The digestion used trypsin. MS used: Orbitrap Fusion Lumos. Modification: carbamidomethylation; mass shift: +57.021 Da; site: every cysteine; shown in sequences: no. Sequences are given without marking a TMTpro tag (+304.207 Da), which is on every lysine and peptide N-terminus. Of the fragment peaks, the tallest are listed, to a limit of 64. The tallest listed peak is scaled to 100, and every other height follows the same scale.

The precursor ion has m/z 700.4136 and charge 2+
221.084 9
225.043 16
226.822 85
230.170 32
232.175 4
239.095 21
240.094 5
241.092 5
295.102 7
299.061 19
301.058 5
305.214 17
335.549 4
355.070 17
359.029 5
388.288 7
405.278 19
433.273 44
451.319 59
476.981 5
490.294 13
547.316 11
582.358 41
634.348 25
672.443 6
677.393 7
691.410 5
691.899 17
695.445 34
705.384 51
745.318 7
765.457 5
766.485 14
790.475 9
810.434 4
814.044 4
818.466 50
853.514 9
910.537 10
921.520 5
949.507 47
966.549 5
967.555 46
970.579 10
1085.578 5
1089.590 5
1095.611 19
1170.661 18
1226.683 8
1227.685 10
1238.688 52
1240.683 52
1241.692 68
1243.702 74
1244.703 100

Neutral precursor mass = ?
Applying (m/z − 1.00728) × 2 yields 1398.813 Da.

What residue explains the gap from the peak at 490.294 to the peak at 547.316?
Measured gap 57.022 versus residue mass 57.021: a match to glycine (G).

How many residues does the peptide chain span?
It contains 8 residues.

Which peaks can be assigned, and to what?
451.319,y1 +K
582.358,y2 +M
695.445,y3 +L
766.485,y4 +A
853.514,y5 +S
910.537,y6 +G
967.555,y7 +G
433.273,b1 +Q
490.294,b2 +G
547.316,b3 +G
634.348,b4 +S
705.384,b5 +A
818.466,b6 +L
949.507,b7 +M
405.278,a1
677.393,a5
790.475,a6
921.520,a7
691.410,precursor-H2O²⁺
691.899,precursor-NH3²⁺
305.214,tag ion

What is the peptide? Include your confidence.
QGGSALMK
Estimated probability: 99%
Could also be: -

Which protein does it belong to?
Predicted Zn-dependent protease (Bd0699, Q6MPY9), residues 269 to 276.

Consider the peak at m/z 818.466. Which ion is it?
Ion b6 is the peak at m/z 818.466: the first 6 residues (QGGSAL), charge 1+.

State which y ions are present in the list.
y1, y2, y3, y4, y5, y6 and y7.

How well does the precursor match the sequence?
The theoretical m/z is 700.4148, which gives an error of -1.7 ppm.